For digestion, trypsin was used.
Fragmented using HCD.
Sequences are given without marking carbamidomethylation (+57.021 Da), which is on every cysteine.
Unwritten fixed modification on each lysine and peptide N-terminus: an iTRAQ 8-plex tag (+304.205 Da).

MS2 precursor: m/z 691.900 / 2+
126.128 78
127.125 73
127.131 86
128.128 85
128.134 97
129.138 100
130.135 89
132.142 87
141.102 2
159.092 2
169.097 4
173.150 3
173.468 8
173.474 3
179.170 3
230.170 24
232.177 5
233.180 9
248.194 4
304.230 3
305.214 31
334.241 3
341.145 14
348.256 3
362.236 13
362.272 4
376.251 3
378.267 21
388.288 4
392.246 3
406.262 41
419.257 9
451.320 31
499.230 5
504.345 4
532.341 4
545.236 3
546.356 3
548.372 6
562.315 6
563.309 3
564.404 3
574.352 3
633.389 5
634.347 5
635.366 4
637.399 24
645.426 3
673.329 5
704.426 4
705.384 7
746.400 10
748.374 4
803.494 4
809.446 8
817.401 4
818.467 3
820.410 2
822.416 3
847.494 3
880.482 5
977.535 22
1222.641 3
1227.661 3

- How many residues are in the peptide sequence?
  The peptide has 7 residues.

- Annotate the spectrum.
  159.092 imm. W; 305.214 intact tag; 378.267 a(1); 406.262 b(1); 451.320 y(1); 546.356 a(3); 574.352 b(3); 637.399 y(2); 746.400 b(5); 809.446 y(4); 880.482 y(5); 977.535 y(6)

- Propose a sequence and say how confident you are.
  TPAGDWK
P(correct): 99%

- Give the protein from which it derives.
  Fatty acid synthase subunit alpha (FAS2, P19097), residues 644 to 650.